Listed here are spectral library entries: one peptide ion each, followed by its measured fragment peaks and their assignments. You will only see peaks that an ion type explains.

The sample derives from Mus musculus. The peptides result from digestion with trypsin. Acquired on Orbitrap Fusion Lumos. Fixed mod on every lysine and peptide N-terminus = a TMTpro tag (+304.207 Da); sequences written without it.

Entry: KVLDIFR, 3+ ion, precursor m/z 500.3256
120.081 24 Imm-F
158.092 11 y_1-17
175.119 50 y_1
305.160 13 y_2-17
305.214 20 tag ion
322.187 10 y_2
332.192 11 y_5^2
418.795 11 b_2^2
435.271 100 y_3
663.376 8 y_5
762.451 7 y_6
1064.694 78 b_4
1177.780 13 b_5
Estimated confidence: 99%

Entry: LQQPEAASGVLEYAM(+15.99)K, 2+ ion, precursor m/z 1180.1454
305.214 28 tag ion
390.303 28 a_1
418.298 55 b_1
451.319 40 y_1
518.361 8 a_2
534.356 35 y_2-64
546.356 66 b_2
598.355 14 y_2
605.393 21 y_3-64
646.420 27 a_3
669.391 19 y_3
674.415 100 b_3
768.459 17 y_4-64
832.458 12 y_4
897.494 11 y_5-64
900.507 18 b_5
961.501 10 y_5
971.545 20 b_6
1010.581 15 y_6-64
1042.585 20 b_7
1253.700 8 y_9-64
1285.705 13 b_10
1527.833 8 b_12
1621.867 16 y_13-64
Estimated confidence: 99%

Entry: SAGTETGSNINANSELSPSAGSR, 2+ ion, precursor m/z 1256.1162
175.118 16 y_1
305.213 12 tag ion
319.172 23 y_3
364.250 19 a_1
390.209 23 y_4
392.245 80 b_1
435.290 13 a_2
463.282 34 b_2
520.303 31 b_3
557.268 28 y_6-17
574.293 100 y_6
593.354 12 a_4
621.352 25 b_4
661.325 52 y_7
732.384 11 b_5-18
750.392 51 b_5
774.408 40 y_8
851.439 18 b_6
903.449 21 y_9
908.464 18 b_7
977.486 11 b_8-18
990.483 36 y_10
995.492 15 b_8
1087.504 14 y_11-17
1104.527 26 y_11
1109.536 53 b_9
1175.564 26 y_12
1222.623 21 b_10
1289.604 42 y_13
1402.686 20 y_14
1660.795 16 y_17
1761.844 20 y_18
Estimated confidence: 99%

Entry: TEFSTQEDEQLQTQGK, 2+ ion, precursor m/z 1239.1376
230.113 5 internal TQ
305.214 36 tag ion
378.265 6 a_1
406.261 42 b_1
451.318 41 y_1
507.308 7 a_2
508.340 100 y_2
517.294 8 b_2-18
535.303 54 b_2
618.388 7 y_3-18
619.372 19 y_3-17
636.397 47 y_3
654.377 18 a_3
682.371 52 b_3
737.444 94 y_4
741.407 6 a_4
769.401 36 b_4
847.491 10 y_5-18
848.478 22 y_5-17
852.437 16 b_5-18
865.503 49 y_5
870.447 26 b_5
978.583 33 y_6
980.500 8 b_6-18
998.505 22 b_6
1088.632 5 y_7-18
1106.642 15 y_7
1127.547 21 b_7
1217.666 6 y_8-18
1235.682 19 y_8
1242.572 42 b_8
1333.690 5 y_9-17
1350.710 9 y_9
1371.615 24 b_9
1471.673 6 a_10
1479.742 6 y_10
1482.654 8 b_10-17
1499.672 30 b_10
1612.757 16 b_11
1795.879 5 y_13
1952.907 5 b_14-17
Estimated confidence: 99%

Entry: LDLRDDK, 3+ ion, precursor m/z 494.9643
112.086 3 Imm-R-17
305.214 23 tag ion
385.217 3 internal DLR
418.298 12 b_1
451.319 29 y_1
500.246 11 internal DLRD
533.325 93 b_2
566.346 9 y_2
646.408 3 b_3
681.372 15 y_3
950.557 100 y_5
1032.562 11 b_6
Estimated confidence: 98%